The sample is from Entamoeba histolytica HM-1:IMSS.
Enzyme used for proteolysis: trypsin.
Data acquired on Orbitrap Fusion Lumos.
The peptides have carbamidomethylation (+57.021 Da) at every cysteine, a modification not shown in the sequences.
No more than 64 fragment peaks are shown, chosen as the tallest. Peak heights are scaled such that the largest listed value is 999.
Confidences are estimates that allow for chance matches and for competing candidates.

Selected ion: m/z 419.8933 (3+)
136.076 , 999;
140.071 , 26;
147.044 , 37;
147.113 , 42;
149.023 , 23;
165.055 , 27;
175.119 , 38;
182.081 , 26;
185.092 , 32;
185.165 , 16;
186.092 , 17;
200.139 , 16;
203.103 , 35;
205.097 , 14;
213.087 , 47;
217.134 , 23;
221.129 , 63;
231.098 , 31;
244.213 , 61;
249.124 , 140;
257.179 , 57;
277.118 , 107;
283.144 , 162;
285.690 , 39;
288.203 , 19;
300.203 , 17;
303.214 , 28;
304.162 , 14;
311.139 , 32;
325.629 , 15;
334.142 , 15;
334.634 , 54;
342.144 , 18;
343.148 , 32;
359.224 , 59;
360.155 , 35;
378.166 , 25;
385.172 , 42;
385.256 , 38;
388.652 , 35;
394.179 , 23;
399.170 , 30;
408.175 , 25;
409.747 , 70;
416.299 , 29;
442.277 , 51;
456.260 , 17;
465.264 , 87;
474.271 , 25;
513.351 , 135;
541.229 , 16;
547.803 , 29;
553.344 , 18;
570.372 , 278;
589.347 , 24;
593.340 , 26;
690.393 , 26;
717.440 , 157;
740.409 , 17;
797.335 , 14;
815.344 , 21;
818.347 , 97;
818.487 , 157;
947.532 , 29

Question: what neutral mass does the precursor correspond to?
The m/z less the proton mass (1.00728), all multiplied by 3, is 1256.658 Da.

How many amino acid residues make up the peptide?
10 residues.

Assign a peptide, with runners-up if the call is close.
YFETFGPIRK
ID confidence: 99%

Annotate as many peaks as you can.
Y immonium: 136.08
y1: 147.11
y3-NH3++: 200.14
internal ET-CO: 203.10
internal FG: 205.10
internal ET-H2O: 213.09
internal TF-CO: 221.13
internal ET: 231.10
internal TF: 249.12
y4++: 257.18
internal FE: 277.12
a2: 283.14
y5++: 285.69
y2: 303.21
b2: 311.14
y6++: 359.22
internal FET-H2O: 360.16
internal FET: 378.17
y7++: 409.75
y3: 416.30
y8-H2O++: 465.26
y8++: 474.27
y4: 513.35
b4: 541.23
y9++: 547.80
y5-NH3: 553.34
y5: 570.37
y6: 717.44
y7: 818.49
y8: 947.53